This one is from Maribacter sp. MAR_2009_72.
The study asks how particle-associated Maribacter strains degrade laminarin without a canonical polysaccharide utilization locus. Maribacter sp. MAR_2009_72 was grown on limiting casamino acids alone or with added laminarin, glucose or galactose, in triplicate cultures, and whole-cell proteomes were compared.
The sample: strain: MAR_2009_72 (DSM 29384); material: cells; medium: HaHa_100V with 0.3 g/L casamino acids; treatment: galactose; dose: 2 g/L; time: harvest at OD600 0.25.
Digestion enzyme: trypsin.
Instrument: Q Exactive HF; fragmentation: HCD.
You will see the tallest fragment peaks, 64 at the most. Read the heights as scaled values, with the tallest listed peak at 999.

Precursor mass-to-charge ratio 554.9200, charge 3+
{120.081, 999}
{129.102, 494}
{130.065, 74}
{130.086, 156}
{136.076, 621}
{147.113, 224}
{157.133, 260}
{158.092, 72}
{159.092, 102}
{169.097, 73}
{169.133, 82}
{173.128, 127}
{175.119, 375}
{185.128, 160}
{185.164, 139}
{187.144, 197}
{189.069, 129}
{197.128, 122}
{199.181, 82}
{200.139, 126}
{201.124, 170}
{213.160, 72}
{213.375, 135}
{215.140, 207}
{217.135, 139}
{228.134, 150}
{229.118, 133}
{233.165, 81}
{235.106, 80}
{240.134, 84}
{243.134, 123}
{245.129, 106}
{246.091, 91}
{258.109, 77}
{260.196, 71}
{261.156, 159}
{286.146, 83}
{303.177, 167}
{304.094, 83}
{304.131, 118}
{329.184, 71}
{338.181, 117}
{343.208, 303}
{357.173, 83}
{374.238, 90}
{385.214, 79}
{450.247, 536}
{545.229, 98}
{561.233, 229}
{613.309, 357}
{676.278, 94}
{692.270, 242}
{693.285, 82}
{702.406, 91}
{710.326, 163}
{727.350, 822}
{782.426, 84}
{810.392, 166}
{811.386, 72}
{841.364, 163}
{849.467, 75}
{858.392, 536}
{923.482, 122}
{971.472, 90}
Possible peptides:
* M(ox)GVEQMLMNYFQR	80%
* MGVEQM(ox)LMNYFQR	20%
Too few site-determining ions to place the modification firmly.
Neutral mass: 1661.738 Da
Fragment assignments, assuming the first: imm. F = 120.081 | imm. Y = 136.076 | y(1)-NH3 = 158.092 | y(1) = 175.119 | int. VE-CO = 201.124 | int. ML-CO = 217.135 | int. VE = 229.118 | b(3)-CH4SO = 240.134 | int. ML = 245.129 | int. MN = 246.091 | int. EQ = 258.109 | y(2)-NH3 = 286.146 | y(2) = 303.177 | b(3) = 304.131 | int. VEQ = 357.173 | y(3) = 450.247 | b(5) = 561.233 | y(4) = 613.309 | b(6) = 692.270 | y(5)-NH3 = 710.326 | y(5) = 727.350 | y(6)-NH3 = 841.364 | y(6) = 858.392 | y(7) = 971.472